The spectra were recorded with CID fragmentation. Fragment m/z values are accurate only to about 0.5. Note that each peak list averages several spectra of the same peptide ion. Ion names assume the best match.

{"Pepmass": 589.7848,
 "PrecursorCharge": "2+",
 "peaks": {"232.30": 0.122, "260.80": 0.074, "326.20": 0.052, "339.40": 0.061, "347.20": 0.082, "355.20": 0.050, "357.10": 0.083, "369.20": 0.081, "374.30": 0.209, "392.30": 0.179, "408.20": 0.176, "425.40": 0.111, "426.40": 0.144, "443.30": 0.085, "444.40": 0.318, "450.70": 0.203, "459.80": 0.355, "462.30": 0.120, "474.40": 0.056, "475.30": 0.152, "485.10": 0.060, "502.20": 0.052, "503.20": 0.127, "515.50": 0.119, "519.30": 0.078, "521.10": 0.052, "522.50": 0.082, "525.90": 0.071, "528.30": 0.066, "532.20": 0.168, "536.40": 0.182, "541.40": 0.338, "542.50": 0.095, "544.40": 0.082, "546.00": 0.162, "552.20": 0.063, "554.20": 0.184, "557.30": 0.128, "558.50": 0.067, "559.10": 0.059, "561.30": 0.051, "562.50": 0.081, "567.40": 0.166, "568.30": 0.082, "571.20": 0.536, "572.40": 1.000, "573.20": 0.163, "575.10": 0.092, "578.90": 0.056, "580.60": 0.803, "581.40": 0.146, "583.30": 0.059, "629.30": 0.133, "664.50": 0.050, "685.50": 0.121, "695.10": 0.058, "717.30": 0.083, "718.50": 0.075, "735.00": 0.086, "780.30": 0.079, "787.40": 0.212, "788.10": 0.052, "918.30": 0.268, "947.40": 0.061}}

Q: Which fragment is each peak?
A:
232.30 y2
347.20 y3
444.40 y4
515.50 y5
629.30 y6
787.40 y8
918.30 y9
459.80 y9^2
392.30 b3
664.50 b6
947.40 b9
374.30 b3-H2O
532.20 b5-H2O
717.30 b7-H2O
580.60 p-H2O^2

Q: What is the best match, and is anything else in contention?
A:
1) FLMGTNAPDGR	99%

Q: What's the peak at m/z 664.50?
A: The ion at m/z 664.50 is b6, corresponding to the first 6 residues (FLMGTN), charge 1+.